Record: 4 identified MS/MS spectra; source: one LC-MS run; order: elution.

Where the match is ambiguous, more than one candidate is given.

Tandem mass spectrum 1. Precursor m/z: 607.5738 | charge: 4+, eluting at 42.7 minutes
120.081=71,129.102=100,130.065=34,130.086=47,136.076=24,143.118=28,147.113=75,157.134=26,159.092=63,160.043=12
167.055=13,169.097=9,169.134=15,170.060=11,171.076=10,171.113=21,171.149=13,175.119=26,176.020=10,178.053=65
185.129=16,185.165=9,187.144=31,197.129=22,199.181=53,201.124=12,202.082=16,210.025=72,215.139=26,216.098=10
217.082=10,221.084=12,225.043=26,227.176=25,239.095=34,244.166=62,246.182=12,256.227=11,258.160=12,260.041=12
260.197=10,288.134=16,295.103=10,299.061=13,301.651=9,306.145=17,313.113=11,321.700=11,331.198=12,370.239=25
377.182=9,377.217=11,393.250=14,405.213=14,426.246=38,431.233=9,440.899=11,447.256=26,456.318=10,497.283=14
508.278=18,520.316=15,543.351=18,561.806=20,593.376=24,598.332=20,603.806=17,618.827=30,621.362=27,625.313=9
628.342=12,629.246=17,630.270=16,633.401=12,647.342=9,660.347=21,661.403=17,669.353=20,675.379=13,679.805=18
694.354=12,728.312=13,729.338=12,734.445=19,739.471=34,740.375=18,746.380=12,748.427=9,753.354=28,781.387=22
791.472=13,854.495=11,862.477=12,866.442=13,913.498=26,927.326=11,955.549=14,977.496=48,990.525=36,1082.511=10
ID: KIITHPNFNGNTLDNDIM(ox)LIK
How sure: very strong
Fragment annotation: imm. F 120.081 | y1-H2O 129.102 | y1-NH3 130.086 | y1 147.113 | b3-H2O²⁺ 169.134 | y3²⁺ 187.144 | y2 260.197 | b4 456.318 | y4 520.316 | b10²⁺ 561.806 | b5 593.376 | b11²⁺ 618.827 | y5 633.401 | b12-H2O²⁺ 660.347 | b12²⁺ 669.353 | y6 748.427 | y7 862.477 | y8-CH4SO 913.498 | y8 977.496

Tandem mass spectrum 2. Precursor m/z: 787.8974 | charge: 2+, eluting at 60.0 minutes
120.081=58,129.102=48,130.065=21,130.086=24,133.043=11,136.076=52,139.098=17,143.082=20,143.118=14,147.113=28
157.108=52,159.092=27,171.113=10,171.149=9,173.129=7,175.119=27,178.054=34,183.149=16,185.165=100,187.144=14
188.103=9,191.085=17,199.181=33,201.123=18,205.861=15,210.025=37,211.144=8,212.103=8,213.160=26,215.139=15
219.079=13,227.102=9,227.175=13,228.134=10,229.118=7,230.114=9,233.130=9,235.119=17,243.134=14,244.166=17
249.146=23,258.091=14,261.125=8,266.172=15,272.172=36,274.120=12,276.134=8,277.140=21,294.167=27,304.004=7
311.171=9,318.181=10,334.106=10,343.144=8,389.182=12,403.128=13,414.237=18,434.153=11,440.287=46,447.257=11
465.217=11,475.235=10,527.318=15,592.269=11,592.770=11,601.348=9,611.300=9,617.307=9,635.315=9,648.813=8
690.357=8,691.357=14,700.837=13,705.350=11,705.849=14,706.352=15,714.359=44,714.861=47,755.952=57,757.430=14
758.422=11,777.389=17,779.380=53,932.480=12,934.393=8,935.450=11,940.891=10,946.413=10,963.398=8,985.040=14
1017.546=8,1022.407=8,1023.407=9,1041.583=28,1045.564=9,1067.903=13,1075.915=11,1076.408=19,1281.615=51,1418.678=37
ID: SMDSIGNLMVSPPVK
How sure: strong
Fragment annotation: y1-H2O 129.102 | y1-NH3 130.086 | y1 147.113 | a2 191.085 | b2 219.079 | b3 334.106 | b4-H2O 403.128 | y4 440.287 | y5 527.318 | y7 757.430 | p-NH3²⁺ 779.380 | y10 1041.583

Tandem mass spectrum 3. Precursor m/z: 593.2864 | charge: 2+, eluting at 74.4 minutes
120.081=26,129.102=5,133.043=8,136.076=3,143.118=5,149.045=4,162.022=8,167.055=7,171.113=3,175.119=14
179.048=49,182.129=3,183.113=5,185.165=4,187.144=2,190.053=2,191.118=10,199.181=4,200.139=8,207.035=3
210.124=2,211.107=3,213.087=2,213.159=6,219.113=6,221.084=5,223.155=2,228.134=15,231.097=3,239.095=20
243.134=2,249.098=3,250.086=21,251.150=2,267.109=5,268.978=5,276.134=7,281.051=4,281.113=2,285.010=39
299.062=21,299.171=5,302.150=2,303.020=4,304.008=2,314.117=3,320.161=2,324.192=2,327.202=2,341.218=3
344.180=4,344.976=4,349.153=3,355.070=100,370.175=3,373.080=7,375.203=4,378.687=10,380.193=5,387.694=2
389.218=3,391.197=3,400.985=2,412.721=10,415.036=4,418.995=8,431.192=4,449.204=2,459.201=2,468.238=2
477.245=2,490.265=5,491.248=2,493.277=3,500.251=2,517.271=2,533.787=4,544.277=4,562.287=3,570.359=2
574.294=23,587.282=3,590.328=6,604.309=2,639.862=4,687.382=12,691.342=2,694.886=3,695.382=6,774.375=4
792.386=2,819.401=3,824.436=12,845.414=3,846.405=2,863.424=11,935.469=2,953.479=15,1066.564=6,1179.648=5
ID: AFTELFQVAC(cam)
How sure: very strong
Fragment annotation: imm. F 120.081 | imm. C(cam) 133.043 | y1 179.048 | a2 191.118 | b2 219.113 | y2 250.086 | b3-H2O 302.150 | b3 320.161 | y3 349.153 | b4-H2O 431.192 | b4 449.204 | y4-H2O 459.201 | b5-H2O 544.277 | b5 562.287 | b6-H2O 691.342 | b7-H2O 819.401

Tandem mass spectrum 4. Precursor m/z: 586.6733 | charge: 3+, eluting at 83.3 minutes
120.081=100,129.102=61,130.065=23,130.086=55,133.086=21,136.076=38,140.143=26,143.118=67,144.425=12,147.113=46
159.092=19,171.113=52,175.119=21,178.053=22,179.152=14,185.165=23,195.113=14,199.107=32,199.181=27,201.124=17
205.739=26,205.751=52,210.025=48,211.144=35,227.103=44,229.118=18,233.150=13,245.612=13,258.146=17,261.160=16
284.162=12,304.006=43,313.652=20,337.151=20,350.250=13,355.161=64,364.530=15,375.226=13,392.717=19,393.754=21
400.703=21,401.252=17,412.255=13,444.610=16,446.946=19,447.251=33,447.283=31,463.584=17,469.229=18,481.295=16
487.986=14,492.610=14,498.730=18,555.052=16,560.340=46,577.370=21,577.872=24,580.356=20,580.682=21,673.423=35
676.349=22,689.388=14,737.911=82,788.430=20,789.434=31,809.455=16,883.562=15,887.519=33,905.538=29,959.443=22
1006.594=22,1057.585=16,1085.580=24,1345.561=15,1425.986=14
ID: GLLPEELTPLILATQK, carrying a sodium ion in place of a proton (+21.982 Da) at an undetermined site
How sure: strong
Fragment annotation: y1-H2O 129.102 | y1-NH3 130.086 | a2 143.118 | y1 147.113 | b2 171.113 | y2-NH3 258.146 | y7²⁺ 393.754 | y4 447.251 | y5 560.340 | y6 673.423 | y12²⁺ 689.388 | y13²⁺ 737.911 | y8 883.562 | a10 1057.585 | b10 1085.580

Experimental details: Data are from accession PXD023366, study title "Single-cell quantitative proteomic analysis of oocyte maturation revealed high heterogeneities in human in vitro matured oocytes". The sample analysed here came from Homo sapiens. Experimental condition: material: oocyte (single cell); time: metaphase II; treatment: in vitro maturation. Protein digestion was performed with trypsin. Instrument = Q Exactive HF; fragmentation = HCD.